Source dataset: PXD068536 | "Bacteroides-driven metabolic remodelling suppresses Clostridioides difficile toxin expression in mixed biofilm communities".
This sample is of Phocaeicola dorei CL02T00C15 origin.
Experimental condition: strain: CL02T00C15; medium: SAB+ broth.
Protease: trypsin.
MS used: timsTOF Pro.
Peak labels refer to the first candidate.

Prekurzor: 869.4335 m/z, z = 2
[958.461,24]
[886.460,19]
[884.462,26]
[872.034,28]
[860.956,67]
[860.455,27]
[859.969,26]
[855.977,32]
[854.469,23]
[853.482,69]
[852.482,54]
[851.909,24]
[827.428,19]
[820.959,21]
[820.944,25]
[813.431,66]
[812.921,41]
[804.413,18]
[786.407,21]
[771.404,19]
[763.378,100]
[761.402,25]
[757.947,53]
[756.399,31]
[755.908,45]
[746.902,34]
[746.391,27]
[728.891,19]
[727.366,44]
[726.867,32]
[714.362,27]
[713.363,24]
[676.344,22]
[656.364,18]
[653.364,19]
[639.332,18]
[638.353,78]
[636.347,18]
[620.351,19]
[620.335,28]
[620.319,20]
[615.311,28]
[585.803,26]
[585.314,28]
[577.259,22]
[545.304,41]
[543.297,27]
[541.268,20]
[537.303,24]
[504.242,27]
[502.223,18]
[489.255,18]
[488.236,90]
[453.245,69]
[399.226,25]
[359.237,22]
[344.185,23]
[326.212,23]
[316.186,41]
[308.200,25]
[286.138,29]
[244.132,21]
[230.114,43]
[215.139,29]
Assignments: 359.237 -> y3 +IAR, 545.304 -> y5 +GE, 676.344 -> y6 +M, 763.378 -> y7 +S, 726.867 -> y13²⁺, 286.138 -> b3 +EGV, 399.226 -> b4 +L, 615.311 -> b6-H2O, 958.461 -> b9-NH3, 727.366 -> y13²⁺+i
Best match: EGVLSFNDISMGEIAR
How sure: 90%
Chemical formula: C74H120N20O26S | Precursor error: +7.0 ppm | Explained intensity: 18% | Bonds covered: 6 of 15 | Precursor neutral mass: 1736.852 Da